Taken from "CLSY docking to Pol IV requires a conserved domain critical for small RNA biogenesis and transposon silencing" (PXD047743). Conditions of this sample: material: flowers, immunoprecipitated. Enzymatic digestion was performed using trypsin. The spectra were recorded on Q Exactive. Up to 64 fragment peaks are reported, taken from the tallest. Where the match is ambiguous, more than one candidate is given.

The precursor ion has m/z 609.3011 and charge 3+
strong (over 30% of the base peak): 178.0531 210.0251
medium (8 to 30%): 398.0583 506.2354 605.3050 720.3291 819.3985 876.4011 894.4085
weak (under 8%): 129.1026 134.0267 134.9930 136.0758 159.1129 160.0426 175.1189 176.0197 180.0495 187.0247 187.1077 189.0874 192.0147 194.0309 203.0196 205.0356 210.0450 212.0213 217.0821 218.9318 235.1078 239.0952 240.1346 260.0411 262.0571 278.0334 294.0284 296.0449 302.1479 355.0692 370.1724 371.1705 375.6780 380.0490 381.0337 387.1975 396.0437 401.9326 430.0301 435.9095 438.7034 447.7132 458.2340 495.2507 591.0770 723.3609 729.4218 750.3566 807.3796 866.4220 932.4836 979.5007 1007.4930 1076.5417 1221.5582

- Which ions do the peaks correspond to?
  y1 = 175.1189, y3 = 387.1975, y4 = 458.2340, y5 = 605.3050, y6 = 720.3291, y7 = 819.3985, y8 = 932.4836, y10 = 1076.5417, b4 = 506.2354, b5 2+ = 302.1479, b6 = 750.3566, b6 2+ = 375.6780, b7 = 807.3796, b8 = 894.4085, b8 2+ = 447.7132, b9 = 1007.4930, y3-NH3 = 370.1724, b8-H2O = 876.4011, b8-H2O 2+ = 438.7034, b9-H2O 2+ = 495.2507, a9 = 979.5007, immonium Y = 136.0758

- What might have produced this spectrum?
  REGYPFGSLVDFAPDR
How sure: 99%

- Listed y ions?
  y1, y3, y4, y5, y6, y7, y8 and y10.

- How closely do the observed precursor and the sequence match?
  The error is +1.1 ppm, given a calculated m/z of 609.3004.

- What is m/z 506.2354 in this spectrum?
  m/z 506.2354 is b4: the first 4 residues (REGY), charge 1+.

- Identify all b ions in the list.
  b4, b5, b6, b7, b8 and b9.